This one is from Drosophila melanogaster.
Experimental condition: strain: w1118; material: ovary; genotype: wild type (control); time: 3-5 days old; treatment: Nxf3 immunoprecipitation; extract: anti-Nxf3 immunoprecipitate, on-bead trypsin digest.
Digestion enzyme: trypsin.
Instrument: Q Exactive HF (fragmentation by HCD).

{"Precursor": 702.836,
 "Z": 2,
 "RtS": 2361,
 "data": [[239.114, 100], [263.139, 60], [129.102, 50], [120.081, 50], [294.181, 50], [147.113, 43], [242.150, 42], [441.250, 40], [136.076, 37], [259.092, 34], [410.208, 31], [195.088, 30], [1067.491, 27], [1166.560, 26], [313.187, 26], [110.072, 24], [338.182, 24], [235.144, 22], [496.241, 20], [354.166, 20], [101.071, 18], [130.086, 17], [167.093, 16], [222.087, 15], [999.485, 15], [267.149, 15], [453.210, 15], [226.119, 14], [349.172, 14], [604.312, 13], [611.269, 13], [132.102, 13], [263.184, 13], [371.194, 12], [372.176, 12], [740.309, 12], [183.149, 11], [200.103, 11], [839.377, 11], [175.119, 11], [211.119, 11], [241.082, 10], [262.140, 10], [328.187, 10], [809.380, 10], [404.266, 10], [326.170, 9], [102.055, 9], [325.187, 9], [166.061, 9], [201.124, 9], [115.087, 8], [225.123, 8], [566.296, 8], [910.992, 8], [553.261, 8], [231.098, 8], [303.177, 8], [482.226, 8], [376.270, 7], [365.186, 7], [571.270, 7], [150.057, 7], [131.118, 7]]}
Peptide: THVDIVEDFSDK (confidence 0.99)
Mods: none | Formula: C61H93N15O23 | Share of listed intensity explained: 40% | Bonds covered: 10 of 11 | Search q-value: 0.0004 | From protein: Uridine 5'-monophosphate synthase (r-l, Q01637) | Species: Drosophila melanogaster | Measured neutral mass: 1403.657 Da | Order not shown by the fragments: T1-H2
Assigned peaks: imm. E at 102.055, imm. H at 110.072, imm. F at 120.081, y1-H2O at 129.102, y1-NH3 at 130.086, y1 at 147.113, a2 at 211.119, b2 at 239.114, y2 at 262.140, internal VDI at 328.187, b3 at 338.182, y3 at 349.172, b4 at 453.210, y4 at 496.241, b5 at 566.296, y5 at 611.269, y6 at 740.309, y7 at 839.377, y9 at 1067.491, y10 at 1166.560